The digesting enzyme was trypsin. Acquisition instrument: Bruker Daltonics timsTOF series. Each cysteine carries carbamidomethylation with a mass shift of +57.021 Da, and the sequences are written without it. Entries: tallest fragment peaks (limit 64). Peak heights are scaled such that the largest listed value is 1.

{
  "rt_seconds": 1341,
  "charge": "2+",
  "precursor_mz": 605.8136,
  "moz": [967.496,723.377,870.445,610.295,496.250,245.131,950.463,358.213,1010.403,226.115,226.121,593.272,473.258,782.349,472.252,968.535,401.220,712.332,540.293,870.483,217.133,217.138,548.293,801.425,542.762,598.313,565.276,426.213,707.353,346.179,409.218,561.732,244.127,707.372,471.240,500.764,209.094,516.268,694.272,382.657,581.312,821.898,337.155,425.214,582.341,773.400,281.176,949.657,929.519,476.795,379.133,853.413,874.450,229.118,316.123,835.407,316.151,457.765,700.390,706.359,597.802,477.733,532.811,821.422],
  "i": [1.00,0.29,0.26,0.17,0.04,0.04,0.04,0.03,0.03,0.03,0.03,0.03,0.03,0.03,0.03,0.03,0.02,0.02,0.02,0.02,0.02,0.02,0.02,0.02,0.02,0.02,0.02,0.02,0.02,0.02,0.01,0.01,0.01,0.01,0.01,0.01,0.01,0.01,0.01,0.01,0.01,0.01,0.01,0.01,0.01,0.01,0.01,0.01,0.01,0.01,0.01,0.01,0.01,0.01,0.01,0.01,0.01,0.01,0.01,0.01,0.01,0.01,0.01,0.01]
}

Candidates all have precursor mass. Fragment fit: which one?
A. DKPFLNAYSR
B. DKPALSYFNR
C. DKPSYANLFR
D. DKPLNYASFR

Option A.

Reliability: 99%
Fragment ions:
226.121: b2-H2O
244.127: b2
358.213: int. PFL
425.214: y3
472.252: int. PFLN
496.250: y4
548.293: y9++
593.272: y5-NH3
610.295: y5
706.359: y6-NH3
723.377: y6
853.413: y7-NH3
870.445: y7
950.463: y8-NH3
967.496: y8